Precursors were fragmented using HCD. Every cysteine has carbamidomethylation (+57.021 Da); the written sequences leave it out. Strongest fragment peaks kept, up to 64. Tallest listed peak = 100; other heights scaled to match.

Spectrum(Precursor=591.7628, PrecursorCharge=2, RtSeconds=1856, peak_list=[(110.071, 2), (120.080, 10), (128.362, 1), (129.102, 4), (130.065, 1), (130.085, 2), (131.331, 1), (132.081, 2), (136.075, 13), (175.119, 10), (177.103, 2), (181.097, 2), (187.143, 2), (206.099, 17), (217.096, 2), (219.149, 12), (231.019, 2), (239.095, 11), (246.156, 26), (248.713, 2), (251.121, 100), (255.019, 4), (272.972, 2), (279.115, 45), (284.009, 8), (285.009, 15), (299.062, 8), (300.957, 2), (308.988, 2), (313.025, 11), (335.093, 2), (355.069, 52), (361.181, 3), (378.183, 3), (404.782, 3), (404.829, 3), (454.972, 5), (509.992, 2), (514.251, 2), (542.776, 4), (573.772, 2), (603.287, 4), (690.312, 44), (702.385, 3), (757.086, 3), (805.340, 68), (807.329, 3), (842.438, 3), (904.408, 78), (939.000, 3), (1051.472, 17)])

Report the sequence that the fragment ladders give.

Precursor record: m/z 591.7628 | charge 2+ | neutral mass 1181.511 Da.

y fragments, read from the C-terminus, starting with one water and one proton (19.018):
y1 175.119: +156.101 = R
y2 246.156: +71.037 = A
y3 361.181: +115.025 = D
y5 603.287: +242.106 = perhaps N + Q (order unknown)
y6 690.312: +87.025 = S
y7 805.340: +115.028 = D
y8 904.408: +99.068 = V
y9 1051.472: +147.064 = F
Subtract the last y ion from the whole peptide (MH+): 131.05 = M

Stepping through the b ions from the N-terminus, beginning from a proton (1.007):
b2 279.115: +278.108 = perhaps D + Y, or F + M (order unknown)
b3 378.183: +99.068 = V

These singly charged ions give only part of the sequence: MFVDS<gap 242.106>DAR.

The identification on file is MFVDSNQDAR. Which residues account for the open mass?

242.106 Da is NQ, whose residues add up to 242.102.
The whole peptide comes to 1181.514 Da, against 1181.511 measured.

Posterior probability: 0.99
Ion assignments:
120.080: immonium F
175.119: y1
246.156: y2
251.121: a2
279.115: b2
361.181: y3
378.183: b3
603.287: y5
690.312: y6
805.340: y7
904.408: y8
1051.472: y9